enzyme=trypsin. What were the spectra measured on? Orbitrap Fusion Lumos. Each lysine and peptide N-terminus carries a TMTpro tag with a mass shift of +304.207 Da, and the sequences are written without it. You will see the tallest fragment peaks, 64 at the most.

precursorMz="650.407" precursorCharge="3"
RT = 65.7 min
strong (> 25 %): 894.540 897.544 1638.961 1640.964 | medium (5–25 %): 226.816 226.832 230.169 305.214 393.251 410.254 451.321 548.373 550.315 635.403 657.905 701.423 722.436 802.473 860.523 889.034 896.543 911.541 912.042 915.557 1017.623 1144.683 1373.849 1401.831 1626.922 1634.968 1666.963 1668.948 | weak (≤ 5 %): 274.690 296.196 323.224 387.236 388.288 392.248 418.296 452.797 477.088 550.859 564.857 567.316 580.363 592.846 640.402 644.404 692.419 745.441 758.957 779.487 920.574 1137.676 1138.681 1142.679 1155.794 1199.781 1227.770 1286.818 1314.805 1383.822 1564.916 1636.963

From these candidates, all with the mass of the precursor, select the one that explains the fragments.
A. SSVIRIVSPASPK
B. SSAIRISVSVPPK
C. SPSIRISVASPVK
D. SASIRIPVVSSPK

D: SASIRIPVVSSPK. Counting the matched b and y ions gives 10 for A, 11 for B, 5 for C and 18 for D.

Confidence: 99%
Interpreted peaks: 274.690 is y2^2, 296.196 is internal PVV, 305.214 is cleaved tag, 392.248 is b1, 410.254 is b5^2, 451.321 is y1, 548.373 is y2, 550.315 is b3, 564.857 is b8^2, 567.316 is internal PVVSSP, 635.403 is y3, 644.404 is precursor-H2O^3, 657.905 is b10^2, 692.419 is b11-H2O^2, 701.423 is b11^2, 722.436 is y4, 779.487 is y12^2, 802.473 is b5-NH3, 915.557 is b6-NH3, 920.574 is y6, 1017.623 is y7, 1199.781 is a9, 1227.770 is b9, 1286.818 is y9, 1314.805 is b10, 1373.849 is a11, 1383.822 is b11-H2O, 1401.831 is b11